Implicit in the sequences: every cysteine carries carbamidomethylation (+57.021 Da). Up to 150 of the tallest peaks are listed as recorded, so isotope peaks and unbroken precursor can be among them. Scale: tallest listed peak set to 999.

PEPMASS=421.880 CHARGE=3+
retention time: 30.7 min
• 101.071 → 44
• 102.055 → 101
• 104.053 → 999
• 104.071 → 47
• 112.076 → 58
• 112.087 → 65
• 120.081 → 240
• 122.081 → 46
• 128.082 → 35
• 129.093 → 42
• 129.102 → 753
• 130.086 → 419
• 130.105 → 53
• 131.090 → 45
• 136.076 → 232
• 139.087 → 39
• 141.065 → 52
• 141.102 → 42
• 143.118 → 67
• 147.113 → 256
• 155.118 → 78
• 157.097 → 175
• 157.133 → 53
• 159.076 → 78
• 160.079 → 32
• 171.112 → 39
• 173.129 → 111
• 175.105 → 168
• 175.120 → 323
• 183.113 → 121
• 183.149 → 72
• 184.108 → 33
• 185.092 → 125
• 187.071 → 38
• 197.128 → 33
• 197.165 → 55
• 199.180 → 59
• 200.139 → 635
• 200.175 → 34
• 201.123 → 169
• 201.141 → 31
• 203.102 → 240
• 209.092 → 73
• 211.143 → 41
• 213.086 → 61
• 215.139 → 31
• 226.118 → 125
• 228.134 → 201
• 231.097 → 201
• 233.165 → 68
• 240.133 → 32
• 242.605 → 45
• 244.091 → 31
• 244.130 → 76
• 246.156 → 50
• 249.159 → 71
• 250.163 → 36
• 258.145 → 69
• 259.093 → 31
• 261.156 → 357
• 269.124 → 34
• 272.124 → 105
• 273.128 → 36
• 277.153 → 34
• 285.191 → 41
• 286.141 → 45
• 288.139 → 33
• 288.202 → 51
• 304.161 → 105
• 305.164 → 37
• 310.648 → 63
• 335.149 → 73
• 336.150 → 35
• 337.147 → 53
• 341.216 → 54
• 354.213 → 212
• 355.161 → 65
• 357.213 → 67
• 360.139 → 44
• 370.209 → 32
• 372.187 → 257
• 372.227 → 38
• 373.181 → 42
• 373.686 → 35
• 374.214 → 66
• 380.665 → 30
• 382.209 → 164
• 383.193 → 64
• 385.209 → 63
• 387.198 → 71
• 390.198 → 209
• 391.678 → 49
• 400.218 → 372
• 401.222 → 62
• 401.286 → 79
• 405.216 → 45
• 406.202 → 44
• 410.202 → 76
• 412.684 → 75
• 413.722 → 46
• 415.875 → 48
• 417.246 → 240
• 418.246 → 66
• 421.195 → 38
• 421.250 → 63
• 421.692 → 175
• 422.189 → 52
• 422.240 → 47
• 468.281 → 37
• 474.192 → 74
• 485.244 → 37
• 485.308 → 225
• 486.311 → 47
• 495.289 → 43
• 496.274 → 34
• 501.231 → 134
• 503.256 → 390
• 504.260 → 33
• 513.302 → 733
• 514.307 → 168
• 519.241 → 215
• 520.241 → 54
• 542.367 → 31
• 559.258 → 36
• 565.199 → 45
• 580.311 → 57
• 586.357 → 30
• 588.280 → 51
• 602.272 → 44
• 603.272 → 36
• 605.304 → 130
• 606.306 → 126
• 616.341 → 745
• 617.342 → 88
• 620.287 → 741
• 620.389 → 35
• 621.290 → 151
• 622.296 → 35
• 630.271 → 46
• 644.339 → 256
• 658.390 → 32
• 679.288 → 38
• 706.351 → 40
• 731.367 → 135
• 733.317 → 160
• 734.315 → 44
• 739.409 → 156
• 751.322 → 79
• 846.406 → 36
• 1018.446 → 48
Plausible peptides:
1) KVGDIMTEENK - 0.99
PTMs: none; Chemical formula: C52H90N14O20S; Theoretical neutral mass: 1262.6177 Da; Backbone bonds with an ion: 8 of 10; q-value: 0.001; Organism: Marchantia polymorpha; Termini: one end was not made by the enzyme
Peaks accounted for:
102.055	Imm-E
104.053	Imm-M
129.102	y_1-H2O
130.086	y_1-NH3
130.105	y_1-H2O M+1
131.090	y_1-NH3 M+1
147.113	y_1
200.175	a_2
211.143	b_2-NH3
244.130	y_2-NH3
261.156	y_2
272.124	internal VGD
273.128	internal VGD M+1
285.191	b_3
286.141	internal GDI
310.648	y_5²⁺
360.139	internal TEE
372.187	y_3-H2O
382.209	b_4-H2O
383.193	b_4-NH3
385.209	internal VGDI
390.198	y_3
400.218	b_4
401.222	b_4 M+1
415.875	precursor-H2O³⁺
485.308	a_5
486.311	a_5 M+1
495.289	b_5-H2O
496.274	b_5-NH3
501.231	y_4-H2O
513.302	b_5
514.307	b_5 M+1
519.241	y_4
520.241	y_4 M+1
559.258	b_10²⁺
602.272	y_5-H2O
603.272	y_5-H2O M+1
620.287	y_5
621.290	y_5 M+1
622.296	y_5 M+2
644.339	b_6
733.317	y_6-H2O
734.315	y_6-H2O M+1
751.322	y_6
846.406	y_7-H2O
1018.446	y_9-H2O

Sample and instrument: Material from Marchantia polymorpha was analysed. Recorded for this sample: run type: fraction series; material: thallus with rhizoids; pooled conditions: Tak-1, Tak-2, Mpfer-1, Mpmri-1; extract: strong cation exchange fractionation; fraction: SCX fraction 6. The enzyme used for digestion was trypsin. For these measurements the instrument was Q Exactive Plus and fragmentation was done by HCD.